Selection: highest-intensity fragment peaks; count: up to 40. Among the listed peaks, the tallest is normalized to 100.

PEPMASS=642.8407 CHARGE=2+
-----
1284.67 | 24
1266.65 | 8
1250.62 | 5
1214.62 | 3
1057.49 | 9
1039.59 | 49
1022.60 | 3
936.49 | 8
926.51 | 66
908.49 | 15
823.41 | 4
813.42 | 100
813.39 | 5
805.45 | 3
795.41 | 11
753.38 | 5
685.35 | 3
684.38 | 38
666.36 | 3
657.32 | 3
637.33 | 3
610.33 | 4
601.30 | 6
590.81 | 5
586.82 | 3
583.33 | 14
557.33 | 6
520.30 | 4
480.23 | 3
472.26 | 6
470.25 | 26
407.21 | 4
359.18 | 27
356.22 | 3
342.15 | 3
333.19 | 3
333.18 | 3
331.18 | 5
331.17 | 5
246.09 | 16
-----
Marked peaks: 246.09 (b2) | 331.18 (a3) | 333.18 (y3) | 342.15 (b3-NH3) | 356.22 (int(LIE)) | 359.18 (b3) | 407.21 (y7²⁺) | 470.25 (y4) | 472.26 (b4) | 520.30 (y9²⁺) | 583.33 (y5) | 601.30 (b5) | 666.36 (y6-H2O) | 684.38 (y6) | 795.41 (y7-H2O) | 813.42 (y7) | 908.49 (y8-H2O) | 926.51 (y8) | 1039.59 (y9) | 1284.67 (p)
Leading candidate: NMLIETLHTGR
Confidence: very high
Modifications: none
Chemical formula: C54H93N17O17S
Calculated mass: 1283.6656 Da
Matched intensity: 82%
Backbone bonds with an ion: 7 of 10
Measured neutral mass: 1283.667 Da
Order taken from the database: N1-M2, T9-R11

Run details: Sample species: Adineta vaga. Sample details: material: whole animal soluble protein extract. Peptides were generated by digestion with trypsin. Data were collected on timsTOF Pro.